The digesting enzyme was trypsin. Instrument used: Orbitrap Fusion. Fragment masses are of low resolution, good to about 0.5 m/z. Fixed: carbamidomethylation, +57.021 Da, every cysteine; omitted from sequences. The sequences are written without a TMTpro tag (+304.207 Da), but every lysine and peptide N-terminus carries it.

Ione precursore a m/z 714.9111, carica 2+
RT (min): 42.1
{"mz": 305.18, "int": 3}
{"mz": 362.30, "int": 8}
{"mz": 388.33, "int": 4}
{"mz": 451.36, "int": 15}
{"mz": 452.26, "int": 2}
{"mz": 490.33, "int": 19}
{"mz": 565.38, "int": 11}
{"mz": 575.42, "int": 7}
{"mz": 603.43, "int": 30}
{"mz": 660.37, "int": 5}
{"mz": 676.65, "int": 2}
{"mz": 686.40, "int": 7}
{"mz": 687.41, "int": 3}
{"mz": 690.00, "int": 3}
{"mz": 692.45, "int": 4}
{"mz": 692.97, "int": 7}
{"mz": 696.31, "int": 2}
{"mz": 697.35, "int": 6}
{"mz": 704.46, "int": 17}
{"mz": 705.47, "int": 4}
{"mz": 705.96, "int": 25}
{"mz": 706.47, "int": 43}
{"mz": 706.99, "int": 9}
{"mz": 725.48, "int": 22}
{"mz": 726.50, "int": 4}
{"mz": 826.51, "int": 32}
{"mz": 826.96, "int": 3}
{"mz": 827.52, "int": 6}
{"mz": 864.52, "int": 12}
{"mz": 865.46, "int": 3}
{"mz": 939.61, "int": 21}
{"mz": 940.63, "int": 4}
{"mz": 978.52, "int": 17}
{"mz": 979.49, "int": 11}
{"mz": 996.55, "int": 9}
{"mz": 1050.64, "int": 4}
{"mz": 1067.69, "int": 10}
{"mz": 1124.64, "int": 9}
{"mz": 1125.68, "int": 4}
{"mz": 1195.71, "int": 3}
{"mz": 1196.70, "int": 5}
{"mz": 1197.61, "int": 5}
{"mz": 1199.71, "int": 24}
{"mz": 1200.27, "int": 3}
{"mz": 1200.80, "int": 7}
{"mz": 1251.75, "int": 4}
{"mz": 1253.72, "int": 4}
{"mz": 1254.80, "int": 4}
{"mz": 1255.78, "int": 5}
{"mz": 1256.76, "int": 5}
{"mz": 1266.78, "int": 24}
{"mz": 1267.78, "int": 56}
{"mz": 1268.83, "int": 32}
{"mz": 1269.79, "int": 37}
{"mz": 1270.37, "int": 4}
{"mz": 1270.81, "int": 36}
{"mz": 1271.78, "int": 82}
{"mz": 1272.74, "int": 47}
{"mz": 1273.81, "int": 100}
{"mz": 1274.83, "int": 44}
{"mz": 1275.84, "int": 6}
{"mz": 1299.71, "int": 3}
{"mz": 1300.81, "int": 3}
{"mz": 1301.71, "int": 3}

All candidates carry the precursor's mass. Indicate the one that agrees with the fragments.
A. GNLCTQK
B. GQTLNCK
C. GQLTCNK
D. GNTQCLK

(C)
b and y ions with a match: 4 for A, 8 for B, 12 for C and 6 for D.

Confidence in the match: confident, 99%
Peak identities: {"362.30": "b1", "451.36": "y1", "452.26": "y1 isotope", "490.33": "b2", "565.38": "y2", "575.42": "a3", "603.43": "b3", "686.40": "b4-H2O", "704.46": "b4", "705.47": "b4 isotope", "705.96": "prec-H2O++", "725.48": "y3", "726.50": "y3 isotope", "826.51": "y4", "864.52": "b5", "865.46": "b5 isotope", "939.61": "y5", "940.63": "y5 isotope", "978.52": "b6", "979.49": "b6 isotope", "1050.64": "y6-NH3", "1067.69": "y6"}